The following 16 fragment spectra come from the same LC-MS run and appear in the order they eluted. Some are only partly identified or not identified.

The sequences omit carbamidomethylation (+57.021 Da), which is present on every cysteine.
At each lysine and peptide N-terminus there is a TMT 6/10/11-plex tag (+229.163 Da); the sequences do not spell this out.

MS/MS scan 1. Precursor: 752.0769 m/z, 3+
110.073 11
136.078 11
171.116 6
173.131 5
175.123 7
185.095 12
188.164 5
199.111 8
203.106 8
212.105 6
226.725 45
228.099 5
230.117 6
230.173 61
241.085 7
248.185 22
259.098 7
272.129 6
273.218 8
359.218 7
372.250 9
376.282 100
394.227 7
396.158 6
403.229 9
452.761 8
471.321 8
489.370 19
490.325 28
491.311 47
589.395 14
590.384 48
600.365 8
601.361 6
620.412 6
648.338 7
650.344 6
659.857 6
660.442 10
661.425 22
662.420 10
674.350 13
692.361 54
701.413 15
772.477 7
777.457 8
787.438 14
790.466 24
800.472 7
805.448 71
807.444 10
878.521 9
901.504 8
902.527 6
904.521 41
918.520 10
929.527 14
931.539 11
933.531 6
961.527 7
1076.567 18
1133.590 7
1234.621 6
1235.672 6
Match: EMTTIVGDGTTQEAVN[+0.9840]K as its M+1 isotope - fairly confident, 90%
Labelled peaks:
171.116 → internal AV
185.095 → internal TT-H2O
203.106 → internal TT
212.105 → internal TQ-H2O
230.117 → internal TQ
230.173 → whole tag
272.129 → internal VGD
359.218 → b1
376.282 → y1
491.311 → y2
590.384 → y3
661.425 → y4
662.420 → y4 13C
674.350 → b4-H2O
692.361 → b4
777.457 → a5
787.438 → b5-H2O
790.466 → y5
805.448 → b5
901.504 → y6-NH3
904.521 → b6
918.520 → y6
933.531 → a7
961.527 → b7
1076.567 → b8
1133.590 → b9

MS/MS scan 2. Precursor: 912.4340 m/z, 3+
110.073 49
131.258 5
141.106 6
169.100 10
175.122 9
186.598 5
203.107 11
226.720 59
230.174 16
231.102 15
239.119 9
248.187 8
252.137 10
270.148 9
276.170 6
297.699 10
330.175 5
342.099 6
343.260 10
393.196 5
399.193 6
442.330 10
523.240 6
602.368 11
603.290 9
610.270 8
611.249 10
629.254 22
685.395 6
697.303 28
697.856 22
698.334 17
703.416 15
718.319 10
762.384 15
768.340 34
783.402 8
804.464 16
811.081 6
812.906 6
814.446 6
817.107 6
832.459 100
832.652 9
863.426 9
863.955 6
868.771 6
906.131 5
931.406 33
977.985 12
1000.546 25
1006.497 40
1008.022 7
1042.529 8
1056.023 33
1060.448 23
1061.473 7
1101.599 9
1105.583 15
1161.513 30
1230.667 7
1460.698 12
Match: LVCTEPATEDDITEYASSCSTR as its M+1 isotope - confident, 99%
Labelled peaks:
141.106 → internal PA-CO
169.100 → internal PA
175.122 → y1
203.107 → internal TE-CO
230.174 → whole tag
231.102 → internal TE
252.137 → internal PAT-H2O
270.148 → internal PAT
276.170 → y2
330.175 → internal DIT
343.260 → b1
399.193 → internal TEPA
442.330 → b2
523.240 → y4
602.368 → b3
610.270 → y5
629.254 → internal PATEDD
685.395 → b4-H2O
697.303 → y6
703.416 → b4
768.340 → y7
804.464 → a5
814.446 → b5-H2O
832.459 → b5
931.406 → y8
1000.546 → b7
1060.448 → y9
1101.599 → b8
1161.513 → y10
1230.667 → b9
1460.698 → b11

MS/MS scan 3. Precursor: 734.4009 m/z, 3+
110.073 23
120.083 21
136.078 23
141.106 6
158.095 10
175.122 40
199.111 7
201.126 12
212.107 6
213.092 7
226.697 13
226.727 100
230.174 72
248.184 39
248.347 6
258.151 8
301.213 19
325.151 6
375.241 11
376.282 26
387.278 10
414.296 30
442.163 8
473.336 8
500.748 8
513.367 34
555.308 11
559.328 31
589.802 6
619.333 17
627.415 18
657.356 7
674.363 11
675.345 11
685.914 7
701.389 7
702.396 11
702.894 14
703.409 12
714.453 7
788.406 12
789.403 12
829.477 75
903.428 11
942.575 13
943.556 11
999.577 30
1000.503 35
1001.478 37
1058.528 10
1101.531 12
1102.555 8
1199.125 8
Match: AIVNSDLGVTPN[+0.9840]NDGDVIR as its M+2 isotope - tentative, 60%; AIVNSDLGVTPNN[+0.9840]DGDVIR as its M+2 isotope - doubtful, 30%
Labelled peaks under the best match:
158.095 → y1-NH3
175.122 → y1
199.111 → internal TP
201.126 → internal VT
213.092 → internal PN[+0.9840]
230.174 → whole tag
258.151 → internal GVT
301.213 → b1
387.278 → y3
414.296 → b2
442.163 → internal PN[+0.9840]ND
500.748 → y9++
513.367 → b3
559.328 → y5
627.415 → b4
674.363 → y6
714.453 → b5
788.406 → y7
789.403 → y7 13C
829.477 → b6
903.428 → y8
942.575 → b7
999.577 → b8
1000.503 → y9
1101.531 → y10

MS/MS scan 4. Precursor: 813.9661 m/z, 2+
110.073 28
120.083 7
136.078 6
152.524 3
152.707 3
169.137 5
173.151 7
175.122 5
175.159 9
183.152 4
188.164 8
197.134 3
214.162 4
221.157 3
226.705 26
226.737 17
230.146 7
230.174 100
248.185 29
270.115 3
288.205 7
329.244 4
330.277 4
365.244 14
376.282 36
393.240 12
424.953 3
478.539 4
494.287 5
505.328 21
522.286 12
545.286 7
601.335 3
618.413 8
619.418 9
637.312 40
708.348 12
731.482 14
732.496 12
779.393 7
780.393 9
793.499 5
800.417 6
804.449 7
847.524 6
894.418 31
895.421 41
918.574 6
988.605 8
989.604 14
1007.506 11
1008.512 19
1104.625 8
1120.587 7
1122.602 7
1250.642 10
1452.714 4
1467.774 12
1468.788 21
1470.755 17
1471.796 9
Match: YEDAADLLEK as its M+2 isotope - confident, 99%
Labelled peaks:
136.078 → imm(Y)
230.174 → whole tag
365.244 → a1
376.282 → y1
393.240 → b1
494.287 → a2
505.328 → y2
522.286 → b2
618.413 → y3
619.418 → y3 13C
637.312 → b3
708.348 → b4
779.393 → b5
780.393 → b5 13C
804.449 → p-NH3++
894.418 → b6
895.421 → b6 13C
988.605 → y7
989.604 → y7 13C
1007.506 → b7
1008.512 → b7 13C
1120.587 → b8

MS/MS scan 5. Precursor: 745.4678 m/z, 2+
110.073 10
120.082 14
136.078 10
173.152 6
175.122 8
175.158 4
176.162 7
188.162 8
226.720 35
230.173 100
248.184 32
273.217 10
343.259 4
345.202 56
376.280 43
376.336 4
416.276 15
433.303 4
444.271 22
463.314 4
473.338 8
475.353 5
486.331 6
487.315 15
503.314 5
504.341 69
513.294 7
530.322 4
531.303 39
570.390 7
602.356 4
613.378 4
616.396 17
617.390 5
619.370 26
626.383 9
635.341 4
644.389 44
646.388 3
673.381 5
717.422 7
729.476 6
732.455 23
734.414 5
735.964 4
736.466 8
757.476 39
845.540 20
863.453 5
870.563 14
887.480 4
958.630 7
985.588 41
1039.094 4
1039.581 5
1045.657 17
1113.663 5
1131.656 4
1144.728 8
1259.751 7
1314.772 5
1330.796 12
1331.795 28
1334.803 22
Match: DVSLLLDQK as its M+1 isotope - confident, 99%
Labelled peaks:
230.173 → whole tag
345.202 → b1
376.280 → y1
416.276 → a2
444.271 → b2
486.331 → y2-H2O
487.315 → y2-NH3
503.314 → a3
504.341 → y2
513.294 → b3-H2O
531.303 → b3
616.396 → a4
617.390 → a4 13C
619.370 → y3
626.383 → b4-H2O
644.389 → b4
729.476 → a5
732.455 → y4
735.964 → p-H2O++
736.466 → p-H2O++ 13C
757.476 → b5
845.540 → y5
870.563 → b6
958.630 → y6
985.588 → b7
1045.657 → y7
1144.728 → y8

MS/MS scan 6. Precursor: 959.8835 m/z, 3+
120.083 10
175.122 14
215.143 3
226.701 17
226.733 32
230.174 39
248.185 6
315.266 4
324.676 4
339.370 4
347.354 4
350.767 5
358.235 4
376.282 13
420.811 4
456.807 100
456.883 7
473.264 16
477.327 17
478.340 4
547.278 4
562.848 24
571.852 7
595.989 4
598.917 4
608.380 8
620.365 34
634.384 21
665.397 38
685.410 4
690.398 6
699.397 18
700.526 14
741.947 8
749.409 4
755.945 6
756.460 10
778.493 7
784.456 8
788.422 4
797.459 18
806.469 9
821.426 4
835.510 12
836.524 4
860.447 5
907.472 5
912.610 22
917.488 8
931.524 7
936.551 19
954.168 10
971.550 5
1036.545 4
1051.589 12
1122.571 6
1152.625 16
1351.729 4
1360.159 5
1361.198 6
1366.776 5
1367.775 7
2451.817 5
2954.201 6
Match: IKPDPDN[+0.9840]GTITITDTGIGMTK as its M+1 isotope - fairly confident, 90%
Labelled peaks:
215.143 → internal TI
230.174 → whole tag
315.266 → a1
350.767 → b2++
376.282 → y1
456.807 → b4++
477.327 → y2
562.848 → b6++
608.380 → y3
620.365 → b7++
665.397 → y4
690.398 → b9-H2O++
699.397 → b9++
700.526 → b2
755.945 → b10++
778.493 → y5
797.459 → b11-H2O++
806.469 → b11++
835.510 → y6
836.524 → y6 13C
912.610 → b4
936.551 → y7
1051.589 → y8
1152.625 → y9
1366.776 → y11
1367.775 → y11 13C

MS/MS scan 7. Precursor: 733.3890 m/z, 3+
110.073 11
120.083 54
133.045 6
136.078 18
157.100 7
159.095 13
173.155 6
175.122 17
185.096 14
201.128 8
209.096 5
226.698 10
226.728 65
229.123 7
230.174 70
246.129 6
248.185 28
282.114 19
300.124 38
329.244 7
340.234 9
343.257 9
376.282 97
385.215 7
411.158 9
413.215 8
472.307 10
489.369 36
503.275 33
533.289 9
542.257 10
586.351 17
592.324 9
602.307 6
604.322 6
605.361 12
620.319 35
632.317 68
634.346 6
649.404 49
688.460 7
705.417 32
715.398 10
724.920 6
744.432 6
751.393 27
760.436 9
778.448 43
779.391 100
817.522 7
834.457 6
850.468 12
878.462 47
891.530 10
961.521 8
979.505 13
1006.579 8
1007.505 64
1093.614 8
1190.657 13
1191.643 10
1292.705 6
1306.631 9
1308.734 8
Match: TGDEFVEPSDLECLK as its M+1 isotope - confident, 99%
Labelled peaks:
120.083 → imm(F)
133.045 → imm(C(cam))
157.100 → internal PS-CO
185.096 → internal PS
201.128 → internal VE-CO
229.123 → internal VE
230.174 → whole tag
282.114 → internal PSD-H2O
300.124 → internal PSD
376.282 → y1
413.215 → internal VEPS
489.369 → y2
503.275 → b3
542.257 → internal PSDLE
604.322 → a4
632.317 → b4
649.404 → y3
751.393 → a5
760.436 → y4-H2O
778.448 → y4
779.391 → b5
850.468 → a6
878.462 → b6
891.530 → y5
979.505 → a7
1007.505 → b7
1190.657 → y8
1191.643 → y8 13C
1306.631 → b10

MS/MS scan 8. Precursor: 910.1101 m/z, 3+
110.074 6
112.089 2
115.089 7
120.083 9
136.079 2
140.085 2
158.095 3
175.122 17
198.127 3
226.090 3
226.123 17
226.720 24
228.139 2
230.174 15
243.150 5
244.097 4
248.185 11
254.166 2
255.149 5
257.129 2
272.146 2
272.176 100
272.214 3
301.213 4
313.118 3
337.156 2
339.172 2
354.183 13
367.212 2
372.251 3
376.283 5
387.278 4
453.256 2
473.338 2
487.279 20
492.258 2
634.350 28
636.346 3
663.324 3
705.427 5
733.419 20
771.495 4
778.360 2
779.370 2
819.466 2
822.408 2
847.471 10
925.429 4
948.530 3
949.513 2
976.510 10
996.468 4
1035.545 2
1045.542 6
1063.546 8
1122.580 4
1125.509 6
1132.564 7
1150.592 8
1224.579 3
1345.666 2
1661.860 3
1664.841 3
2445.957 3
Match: AADFVNESSPQQVEAFDEFDPR as its M+1 isotope - fairly confident, 95%
Labelled peaks:
112.089 → imm(R-NH3)
120.083 → imm(F)
158.095 → y1-NH3
175.122 → y1
198.127 → internal PQ-CO
226.090 → internal NE-H2O
226.123 → internal PQ
228.139 → internal QV
230.174 → whole tag
244.097 → internal NE
254.166 → y2-H2O
255.149 → y2-NH3
257.129 → internal QQ
272.176 → y2
301.213 → b1
354.183 → internal PQQ
372.251 → b2
453.256 → internal PQQV
487.279 → b3
634.350 → b4
663.324 → y5
705.427 → a5
733.419 → b5
778.360 → y6
779.370 → y6 13C
819.466 → a6
847.471 → b6
925.429 → y7
948.530 → a7
976.510 → b7
996.468 → y8
1035.545 → a8
1045.542 → b8-H2O
1063.546 → b8
1122.580 → a9
1125.509 → y9
1132.564 → b9-H2O
1150.592 → b9
1224.579 → y10

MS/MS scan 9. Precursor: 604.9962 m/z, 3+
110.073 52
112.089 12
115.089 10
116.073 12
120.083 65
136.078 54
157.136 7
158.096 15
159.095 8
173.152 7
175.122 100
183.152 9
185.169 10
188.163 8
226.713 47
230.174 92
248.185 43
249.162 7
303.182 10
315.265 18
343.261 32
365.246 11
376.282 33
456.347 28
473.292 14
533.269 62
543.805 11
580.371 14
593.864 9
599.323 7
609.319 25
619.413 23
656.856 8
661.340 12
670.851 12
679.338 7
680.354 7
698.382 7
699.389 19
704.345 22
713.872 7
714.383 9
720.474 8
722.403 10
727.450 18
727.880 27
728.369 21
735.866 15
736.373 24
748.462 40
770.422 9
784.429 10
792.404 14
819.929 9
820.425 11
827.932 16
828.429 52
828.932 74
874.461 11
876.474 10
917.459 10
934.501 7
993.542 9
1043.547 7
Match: ILYEMGGVPENIAR with a sodium ion in place of a proton (+21.982 Da); the site is not settled - fairly confident, 90%
Labelled peaks:
112.089 → imm(R-NH3)
136.078 → imm(Y)
158.096 → y1-NH3
175.122 → y1
230.174 → whole tag
315.265 → a1
343.261 → b1
456.347 → b2
473.292 → y4
533.269 → y10++
599.323 → p-NH3+++
619.413 → b3
679.338 → y12++
704.345 → y6-NH3
735.866 → y13++
736.373 → y13++ 13C
748.462 → b4
917.459 → y9-NH3
934.501 → y9
993.542 → b7

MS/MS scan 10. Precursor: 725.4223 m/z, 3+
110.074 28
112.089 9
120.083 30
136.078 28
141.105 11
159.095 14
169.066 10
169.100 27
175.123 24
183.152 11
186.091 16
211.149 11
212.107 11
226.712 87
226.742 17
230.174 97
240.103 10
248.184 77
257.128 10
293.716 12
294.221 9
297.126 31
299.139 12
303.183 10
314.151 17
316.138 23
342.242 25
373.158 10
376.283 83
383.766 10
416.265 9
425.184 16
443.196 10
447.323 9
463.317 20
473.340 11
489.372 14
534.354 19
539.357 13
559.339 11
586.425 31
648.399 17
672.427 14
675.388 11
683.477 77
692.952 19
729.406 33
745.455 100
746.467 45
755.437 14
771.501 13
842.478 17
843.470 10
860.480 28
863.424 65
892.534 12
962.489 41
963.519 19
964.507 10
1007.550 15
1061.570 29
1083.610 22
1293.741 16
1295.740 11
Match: EFQNDVVLPAM[+15.9949]PPLK as its M+2 isotope - confident, 99%
Labelled peaks:
120.083 → imm(F)
230.174 → whole tag
293.716 → y3++
294.221 → y3++ 13C
316.138 → internal PAM[+15.9949]
342.242 → y4++
376.283 → y1
489.372 → y2
586.425 → y3
683.477 → y4
863.424 → b5
962.489 → b6
1061.570 → b7

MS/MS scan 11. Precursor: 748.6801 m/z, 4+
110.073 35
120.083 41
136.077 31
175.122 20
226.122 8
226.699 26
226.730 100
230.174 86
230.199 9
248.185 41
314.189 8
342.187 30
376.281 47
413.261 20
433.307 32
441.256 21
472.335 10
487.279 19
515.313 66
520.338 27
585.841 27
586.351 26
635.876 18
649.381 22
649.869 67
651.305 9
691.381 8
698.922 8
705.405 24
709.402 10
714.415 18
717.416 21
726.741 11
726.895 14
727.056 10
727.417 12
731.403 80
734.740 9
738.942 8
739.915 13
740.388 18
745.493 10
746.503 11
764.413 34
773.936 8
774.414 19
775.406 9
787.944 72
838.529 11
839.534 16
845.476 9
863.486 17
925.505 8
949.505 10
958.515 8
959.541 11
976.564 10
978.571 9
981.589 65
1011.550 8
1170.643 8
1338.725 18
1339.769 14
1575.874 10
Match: KEPGANDQYLPPFVIVDESGK as its M+1 isotope - confident, 99%
Labelled peaks:
120.083 → imm(F)
136.077 → imm(Y)
226.122 → internal PGA
230.174 → whole tag
342.187 → internal PPF
376.281 → y1
433.307 → y2
441.256 → internal PPFV
520.338 → y3
585.841 → b7++
586.351 → b7++ 13C
649.381 → y4
649.869 → b8++
731.403 → b9++
764.413 → y5
787.944 → b10++
845.476 → y6-H2O
863.486 → y6
959.541 → y7-NH3
976.564 → y7

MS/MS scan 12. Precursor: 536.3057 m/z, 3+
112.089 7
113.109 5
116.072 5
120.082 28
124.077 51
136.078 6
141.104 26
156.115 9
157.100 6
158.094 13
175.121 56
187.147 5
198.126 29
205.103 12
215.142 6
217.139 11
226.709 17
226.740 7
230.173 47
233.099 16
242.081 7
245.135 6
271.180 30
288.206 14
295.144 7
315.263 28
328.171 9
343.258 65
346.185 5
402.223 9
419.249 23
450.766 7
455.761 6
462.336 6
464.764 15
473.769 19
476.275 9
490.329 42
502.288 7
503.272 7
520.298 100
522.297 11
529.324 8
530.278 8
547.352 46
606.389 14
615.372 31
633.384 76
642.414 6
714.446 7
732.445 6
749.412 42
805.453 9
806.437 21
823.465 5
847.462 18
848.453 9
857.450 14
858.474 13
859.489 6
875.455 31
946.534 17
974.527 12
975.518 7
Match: IFGSDGS[-18.0106]VITMLR - fairly confident, 90%
Labelled peaks:
112.089 → imm(R-NH3)
120.082 → imm(F)
158.094 → y1-NH3
175.121 → y1
187.147 → internal IT-CO
205.103 → internal FG
215.142 → internal IT
217.139 → internal ML-CO
230.173 → whole tag
233.099 → internal TM
242.081 → internal DGS[-18.0106]
245.135 → internal ML
271.180 → y2-NH3
288.206 → y2
315.263 → a1
328.171 → internal ITM-H2O
343.258 → b1
346.185 → internal ITM
402.223 → y3-NH3
419.249 → y3
462.336 → a2
490.329 → b2
502.288 → y4-H2O
503.272 → y4-NH3
520.298 → y4
547.352 → b3
615.372 → y5-H2O
633.384 → y5
714.446 → y6-H2O
749.412 → b5
806.437 → b6
847.462 → a7
848.453 → a7 13C
857.450 → b7-H2O
875.455 → b7
946.534 → a8
974.527 → b8
975.518 → b8 13C

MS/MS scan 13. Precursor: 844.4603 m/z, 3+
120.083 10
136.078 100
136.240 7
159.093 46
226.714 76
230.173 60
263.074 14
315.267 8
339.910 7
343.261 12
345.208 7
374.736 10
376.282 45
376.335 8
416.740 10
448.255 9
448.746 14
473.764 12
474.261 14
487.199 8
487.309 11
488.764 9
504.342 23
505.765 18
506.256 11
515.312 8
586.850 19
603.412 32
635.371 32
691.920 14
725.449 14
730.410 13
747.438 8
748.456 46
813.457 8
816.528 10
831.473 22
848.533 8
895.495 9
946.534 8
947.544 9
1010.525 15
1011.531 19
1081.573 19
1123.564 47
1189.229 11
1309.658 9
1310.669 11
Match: DGLSQTYEWYLENVVQK as its M+1 isotope - confident, 98%
Labelled peaks:
136.078 → imm(Y)
159.093 → imm(W)
230.173 → whole tag
345.208 → b1
376.282 → y1
487.309 → a3
504.342 → y2
515.312 → b3
603.412 → y3
730.410 → b5
813.457 → b6-H2O
816.528 → y5
831.473 → b6
1123.564 → b8
1309.658 → b9
1310.669 → b9 13C

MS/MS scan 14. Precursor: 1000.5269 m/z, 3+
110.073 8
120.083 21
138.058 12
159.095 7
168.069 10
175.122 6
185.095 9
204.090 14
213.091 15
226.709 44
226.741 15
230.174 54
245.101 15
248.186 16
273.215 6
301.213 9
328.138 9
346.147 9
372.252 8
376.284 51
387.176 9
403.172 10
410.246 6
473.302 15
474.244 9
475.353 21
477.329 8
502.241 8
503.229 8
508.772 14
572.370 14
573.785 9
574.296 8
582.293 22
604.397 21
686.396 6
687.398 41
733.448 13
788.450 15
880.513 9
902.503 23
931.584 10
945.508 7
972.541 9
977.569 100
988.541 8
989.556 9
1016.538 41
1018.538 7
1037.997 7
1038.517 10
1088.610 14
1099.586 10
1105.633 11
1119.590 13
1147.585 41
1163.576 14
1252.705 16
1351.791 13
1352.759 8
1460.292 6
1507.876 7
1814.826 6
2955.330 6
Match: AATVDTNNMPM[+15.9949]TGVVFQPFEEVK - leaning, 65%; AATVDTNNM[+15.9949]PMTGVVFQPFEEVK - doubtful, 35%
The peaks do not settle the modification site.
Labelled peaks under the best match:
120.083 → imm(F)
230.174 → whole tag
245.101 → internal PM[+15.9949]
273.215 → a1
301.213 → b1
328.138 → internal PM[+15.9949]T-H2O
346.147 → internal PM[+15.9949]T
372.252 → b2
376.284 → y1
403.172 → internal PM[+15.9949]TG
473.302 → b3
475.353 → y2
502.241 → internal QPFE
503.229 → internal PFEE
572.370 → b4
604.397 → y3
687.398 → b5
733.448 → y4
788.450 → b6
880.513 → y5
902.503 → b7
977.569 → y6
988.541 → a8
989.556 → a8 13C
1016.538 → b8
1088.610 → y7-NH3
1105.633 → y7
1119.590 → a9
1147.585 → b9
1252.705 → y8
1351.791 → y9
1507.876 → y11

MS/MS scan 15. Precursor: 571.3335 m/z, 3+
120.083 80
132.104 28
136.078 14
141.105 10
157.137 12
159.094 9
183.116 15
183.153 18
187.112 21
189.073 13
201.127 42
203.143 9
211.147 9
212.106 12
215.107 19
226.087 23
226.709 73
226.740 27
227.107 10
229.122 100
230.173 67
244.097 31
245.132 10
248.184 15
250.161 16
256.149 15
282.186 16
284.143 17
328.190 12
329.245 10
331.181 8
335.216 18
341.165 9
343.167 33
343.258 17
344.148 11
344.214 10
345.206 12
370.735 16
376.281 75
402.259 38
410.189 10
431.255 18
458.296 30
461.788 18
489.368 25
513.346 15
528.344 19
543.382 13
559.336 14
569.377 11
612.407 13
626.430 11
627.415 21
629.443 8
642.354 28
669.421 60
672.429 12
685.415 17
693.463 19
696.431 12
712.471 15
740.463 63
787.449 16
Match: TAPLGAISAAPWGSAL - fairly confident, 90%
Labelled peaks:
132.104 → y1
159.094 → imm(W)
203.143 → y2
230.173 → whole tag
402.259 → b2
612.407 → b4
669.421 → b5
712.471 → a6
740.463 → b6

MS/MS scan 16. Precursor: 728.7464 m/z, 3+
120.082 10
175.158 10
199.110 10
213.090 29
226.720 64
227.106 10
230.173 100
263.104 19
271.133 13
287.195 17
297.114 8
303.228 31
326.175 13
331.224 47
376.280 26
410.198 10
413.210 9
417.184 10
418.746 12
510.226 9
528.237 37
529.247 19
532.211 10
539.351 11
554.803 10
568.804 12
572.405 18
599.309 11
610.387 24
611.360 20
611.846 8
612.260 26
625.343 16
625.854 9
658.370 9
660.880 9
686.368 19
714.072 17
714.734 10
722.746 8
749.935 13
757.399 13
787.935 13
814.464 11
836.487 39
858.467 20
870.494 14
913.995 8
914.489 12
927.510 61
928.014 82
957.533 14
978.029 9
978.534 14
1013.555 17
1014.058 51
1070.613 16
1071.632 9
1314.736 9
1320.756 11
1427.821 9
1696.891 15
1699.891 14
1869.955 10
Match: TPEEALMILVPEAYK + a sodium ion in place of a proton (+21.982 Da) (site open) - fairly confident, 90%
Labelled peaks:
230.173 → whole tag
303.228 → a1
331.224 → b1
376.280 → y1
539.351 → y2
610.387 → y3
658.370 → a4
686.368 → b4
722.746 → p-H2O+++
749.935 → y11++
757.399 → b5
814.464 → y12++
858.467 → y5
870.494 → b6
927.510 → y14++
928.014 → y14++ 13C
957.533 → y6
1070.613 → y7
1071.632 → y7 13C
1314.736 → y9
1427.821 → y10

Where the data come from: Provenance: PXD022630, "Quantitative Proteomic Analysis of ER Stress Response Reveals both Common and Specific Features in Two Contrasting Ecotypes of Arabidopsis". The biological material was derived from Arabidopsis thaliana. The study compares the proteome response to endoplasmic reticulum stress, induced by tunicamycin, in seedlings of two Arabidopsis ecotypes (Col and Ler) differing in stress sensitivity, with a bzip28 bzip60 double mutant in the Col background as a further control. Untreated and treated seedlings were analysed in three biological replicates using TMT isobaric labelling, so each run holds a mix of conditions. Sample details: material: whole seedlings. Proteins were proteolysed with trypsin. How were the spectra acquired? On Q Exactive, using HCD.